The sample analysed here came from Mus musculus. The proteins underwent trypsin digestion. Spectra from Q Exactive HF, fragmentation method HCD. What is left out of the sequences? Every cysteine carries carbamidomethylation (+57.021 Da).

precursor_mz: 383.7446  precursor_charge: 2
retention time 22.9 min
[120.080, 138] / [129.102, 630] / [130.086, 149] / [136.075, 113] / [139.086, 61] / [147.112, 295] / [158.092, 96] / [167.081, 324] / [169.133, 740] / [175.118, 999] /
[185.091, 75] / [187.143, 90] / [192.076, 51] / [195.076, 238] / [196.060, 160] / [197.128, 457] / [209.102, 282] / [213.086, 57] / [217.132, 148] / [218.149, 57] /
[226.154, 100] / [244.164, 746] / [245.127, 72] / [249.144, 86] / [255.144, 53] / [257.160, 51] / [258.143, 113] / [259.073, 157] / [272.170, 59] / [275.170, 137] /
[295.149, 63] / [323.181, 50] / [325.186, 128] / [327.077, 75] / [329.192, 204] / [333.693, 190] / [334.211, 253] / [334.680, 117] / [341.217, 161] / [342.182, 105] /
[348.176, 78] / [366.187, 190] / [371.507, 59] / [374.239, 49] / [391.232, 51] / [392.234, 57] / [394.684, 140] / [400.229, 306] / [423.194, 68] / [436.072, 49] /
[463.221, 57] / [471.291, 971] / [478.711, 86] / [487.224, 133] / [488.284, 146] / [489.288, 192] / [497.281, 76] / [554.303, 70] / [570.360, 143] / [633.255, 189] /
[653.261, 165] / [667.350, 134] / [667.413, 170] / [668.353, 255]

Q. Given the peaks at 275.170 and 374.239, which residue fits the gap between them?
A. The separation is 99.069, consistent with valine (V) at residue mass 99.068.

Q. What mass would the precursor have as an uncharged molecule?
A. The calculation (m/z − 1.00728) × 2 returns 765.475 Da.

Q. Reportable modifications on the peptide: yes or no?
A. Modifications to report: none.

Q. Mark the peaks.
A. 129.102 = y(1)-H2O, 130.086 = y(1)-NH3, 147.112 = y(1), 169.133 = a(2), 197.128 = b(2), 257.160 = y(2)-H2O, 258.143 = y(2)-NH3, 275.170 = y(2), 325.186 = internal PVQ, 334.211 = y(6)^2, 374.239 = y(3), 471.291 = y(4), 570.360 = y(5), 667.413 = y(6)

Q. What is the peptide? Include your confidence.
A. VPVPVQK, 99%